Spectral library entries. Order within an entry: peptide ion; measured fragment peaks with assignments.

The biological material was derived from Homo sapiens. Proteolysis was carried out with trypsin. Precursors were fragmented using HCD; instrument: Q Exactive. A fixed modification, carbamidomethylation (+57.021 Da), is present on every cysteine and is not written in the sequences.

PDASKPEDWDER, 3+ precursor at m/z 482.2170
(101.108,2%) "immonium K"
(102.055,3%) "immonium E"
(103.655,2%)
(105.156,4%)
(107.049,3%)
(110.071,10%)
(110.662,2%)
(120.081,16%)
(129.065,3%)
(129.102,100%)
(130.065,3%)
(130.086,3%)
(133.043,4%)
(136.076,11%)
(147.112,4%)
(157.358,2%)
(158.093,3%) "y1-NH3"
(159.076,5%) "int AS"
(159.091,5%) "immonium W"
(160.043,5%)
(175.119,17%) "y1"
(185.092,17%) "a2"
(187.071,3%) "int DA"
(198.123,4%) "int SK-H2O"
(199.107,3%)
(210.025,4%)
(213.086,18%) "b2"
(216.134,26%) "int SK"
(226.119,3%)
(242.504,2%)
(247.108,3%)
(287.134,3%) "y2-NH3"
(304.160,65%) "y2"
(307.143,11%)
(321.661,3%)
(342.130,5%) "int PED"
(342.644,5%)
(376.656,3%)
(398.154,3%)
(406.670,3%)
(419.186,3%) "y3"
(424.486,3%)
(425.087,3%)
(432.171,9%)
(440.685,4%)
(446.681,3%)
(464.692,3%) "y7-H2O++"
(473.696,5%) "y7++"
(488.249,3%)
(511.232,14%)
(537.742,5%) "y8++"
(554.197,3%)
(598.280,3%)
(605.265,15%) "y4"
(616.781,4%) "y10++"
(643.230,12%) "int PEDWD"
(651.250,13%)
(674.288,12%) "y11++"
(720.289,14%) "y5"
(785.319,4%)
(831.313,3%) "y6-H2O"
(849.328,11%) "y6"
(946.385,82%) "y7"
(1044.425,3%)
Confidence: 0.99

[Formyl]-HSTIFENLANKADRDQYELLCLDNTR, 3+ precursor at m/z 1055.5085
(225.097,9%) "a2"
(229.117,9%) "int LD"
(235.081,5%) "b2-H2O"
(253.091,6%) "b2"
(272.161,6%)
(274.091,29%)
(292.102,7%)
(310.111,5%)
(318.117,19%)
(325.183,6%)
(336.128,47%) "b3-H2O"
(354.139,33%) "b3"
(362.174,4%)
(366.138,19%)
(390.208,23%) "y3"
(439.232,8%)
(449.212,25%) "b4-H2O"
(451.217,6%)
(467.225,11%) "b4"
(535.262,5%)
(570.321,6%)
(654.703,6%)
(692.299,6%)
(743.340,6%) "b6"
(778.348,7%) "y6"
(783.371,7%)
(848.400,8%) "y13++"
(848.905,10%) "y13++ isotope"
(857.376,5%) "b7"
(913.458,26%)
(941.435,11%) "y15++"
(995.450,34%)
(1000.001,6%)
(1040.491,7%)
(1043.837,9%)
(1044.157,9%)
(1046.844,18%)
(1049.493,25%) "p-H2O+++"
(1049.836,60%) "p-NH3+++"
(1062.515,8%) "y17++"
(1062.990,8%)
(1081.009,7%) "b18++"
(1098.022,19%) "y18++"
(1154.552,11%) "y19++"
(1155.061,19%) "y19++ isotope"
(1211.583,40%) "y20++"
(1217.550,8%)
(1276.103,9%) "y21++"
(1276.605,29%)
(1323.586,8%)
(1341.136,10%) "y22-NH3++"
(1342.122,10%)
(1349.107,7%)
(1349.642,51%) "y22++"
(1350.141,100%) "y22++ isotope"
(1406.184,21%) "y23++"
(1424.663,23%) "y11"
(1425.646,10%)
(1456.720,11%) "y24++"
(1484.190,6%)
(1500.218,7%) "y25++"
(1500.740,10%)
(1605.788,7%)
(1912.656,8%)
(3082.701,8%)
Confidence: 0.90